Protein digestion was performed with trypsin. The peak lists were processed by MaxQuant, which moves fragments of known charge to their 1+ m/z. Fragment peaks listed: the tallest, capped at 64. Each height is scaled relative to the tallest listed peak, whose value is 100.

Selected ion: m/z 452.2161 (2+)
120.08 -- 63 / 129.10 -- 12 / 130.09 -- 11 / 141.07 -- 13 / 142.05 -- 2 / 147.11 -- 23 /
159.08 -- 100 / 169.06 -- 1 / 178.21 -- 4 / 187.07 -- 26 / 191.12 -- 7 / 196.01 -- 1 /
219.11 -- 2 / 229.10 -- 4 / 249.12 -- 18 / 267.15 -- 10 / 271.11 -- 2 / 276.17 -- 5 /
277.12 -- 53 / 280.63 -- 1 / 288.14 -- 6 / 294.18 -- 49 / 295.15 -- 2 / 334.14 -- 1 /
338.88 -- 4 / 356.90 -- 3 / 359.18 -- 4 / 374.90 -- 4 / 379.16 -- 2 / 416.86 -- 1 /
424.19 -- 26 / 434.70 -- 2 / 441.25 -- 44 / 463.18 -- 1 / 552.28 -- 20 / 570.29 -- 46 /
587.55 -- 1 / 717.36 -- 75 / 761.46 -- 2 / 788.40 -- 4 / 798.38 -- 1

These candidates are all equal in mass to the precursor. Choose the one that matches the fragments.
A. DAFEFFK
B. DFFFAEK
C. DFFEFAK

A

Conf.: 0.99
Ions assigned: {"159.08": "a_2", "717.36": "y_5", "120.08": "immonium F", "277.12": "int. FE", "294.18": "y_2", "570.29": "y_4", "441.25": "y_3", "187.07": "b_2", "424.19": "int. FEF", "147.11": "y_1", "552.28": "y_4-H2O", "249.12": "int. FE-CO", "129.10": "y_1-H2O", "130.09": "y_1-NH3", "267.15": "int. FF-CO", "191.12": "int. AF-CO", "276.17": "y_2-H2O", "788.40": "y_6", "359.18": "y_5^2+", "219.11": "int. AF", "295.15": "int. FF", "334.14": "b_3", "463.18": "b_4", "169.06": "b_2-H2O"}